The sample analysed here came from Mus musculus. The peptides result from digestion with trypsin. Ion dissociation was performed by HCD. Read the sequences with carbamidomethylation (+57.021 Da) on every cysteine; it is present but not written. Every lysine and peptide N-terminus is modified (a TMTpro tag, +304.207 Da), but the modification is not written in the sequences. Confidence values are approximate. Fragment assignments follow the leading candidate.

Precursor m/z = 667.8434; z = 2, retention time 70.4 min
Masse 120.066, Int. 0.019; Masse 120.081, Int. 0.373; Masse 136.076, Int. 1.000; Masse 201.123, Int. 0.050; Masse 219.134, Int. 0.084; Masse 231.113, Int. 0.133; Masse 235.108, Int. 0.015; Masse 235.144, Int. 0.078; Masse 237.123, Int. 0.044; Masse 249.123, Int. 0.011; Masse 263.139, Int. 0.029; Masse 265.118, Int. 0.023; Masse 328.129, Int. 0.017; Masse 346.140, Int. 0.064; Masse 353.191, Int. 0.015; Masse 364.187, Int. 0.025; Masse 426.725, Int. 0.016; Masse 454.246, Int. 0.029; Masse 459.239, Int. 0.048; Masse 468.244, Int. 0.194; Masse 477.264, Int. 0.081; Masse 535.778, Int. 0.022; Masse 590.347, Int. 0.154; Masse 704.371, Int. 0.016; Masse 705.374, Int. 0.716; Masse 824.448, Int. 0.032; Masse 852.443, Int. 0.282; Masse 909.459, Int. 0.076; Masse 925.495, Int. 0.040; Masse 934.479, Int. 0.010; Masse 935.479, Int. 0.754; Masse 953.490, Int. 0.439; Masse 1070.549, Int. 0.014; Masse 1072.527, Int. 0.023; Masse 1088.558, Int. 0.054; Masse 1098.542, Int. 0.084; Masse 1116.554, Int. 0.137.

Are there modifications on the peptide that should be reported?
No, there is none to report.

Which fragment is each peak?
120.066 → y1
120.081 → imm F
136.076 → imm Y
201.123 → y2-H2O
219.134 → y2
231.113 → internal FT-H2O
235.144 → internal YV-CO
237.123 → internal TY-CO
249.123 → internal FT
263.139 → internal YV
265.118 → internal TY
364.187 → y3-H2O
477.264 → b2
590.347 → b3
705.374 → b4
824.448 → a5
852.443 → b5
925.495 → a6
935.479 → b6-H2O
953.490 → b6
1088.558 → a7
1098.542 → b7-H2O
1116.554 → b7

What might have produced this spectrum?
GDLDFTYVT
Confidence in the match: very strong, 99%

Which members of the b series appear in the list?
b2, b3, b4, b5, b6 and b7.

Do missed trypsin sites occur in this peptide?
Missed sites: 0.